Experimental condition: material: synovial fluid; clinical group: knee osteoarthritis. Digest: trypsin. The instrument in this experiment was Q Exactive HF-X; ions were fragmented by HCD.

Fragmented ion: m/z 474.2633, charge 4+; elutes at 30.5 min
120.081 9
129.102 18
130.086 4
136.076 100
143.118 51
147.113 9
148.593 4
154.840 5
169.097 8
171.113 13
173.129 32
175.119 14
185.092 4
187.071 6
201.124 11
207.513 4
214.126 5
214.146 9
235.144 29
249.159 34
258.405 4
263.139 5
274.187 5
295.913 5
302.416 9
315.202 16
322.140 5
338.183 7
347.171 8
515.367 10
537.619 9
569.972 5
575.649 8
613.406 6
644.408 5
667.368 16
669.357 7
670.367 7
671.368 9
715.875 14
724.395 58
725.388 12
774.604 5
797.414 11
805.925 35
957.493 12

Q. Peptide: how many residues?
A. 15 amino acid residues.

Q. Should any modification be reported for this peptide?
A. Negative.

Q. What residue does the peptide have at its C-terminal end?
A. The residue is arginine (R).

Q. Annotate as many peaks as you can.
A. 136.08 imm Y, 143.12 a2, 171.11 b2, 175.12 y1, 274.19 y2, 515.37 y4, 537.62 y12³⁺, 644.41 y5, 667.37 y10²⁺, 715.88 y11-NH3²⁺, 724.40 y11²⁺, 797.41 y12-NH3²⁺, 805.93 y12²⁺

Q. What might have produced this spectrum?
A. AVLYNYRQNQELKVR
Match confidence: 99%
Also possible: none close

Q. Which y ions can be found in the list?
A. y1, y2, y4, y5, y10, y11 and y12.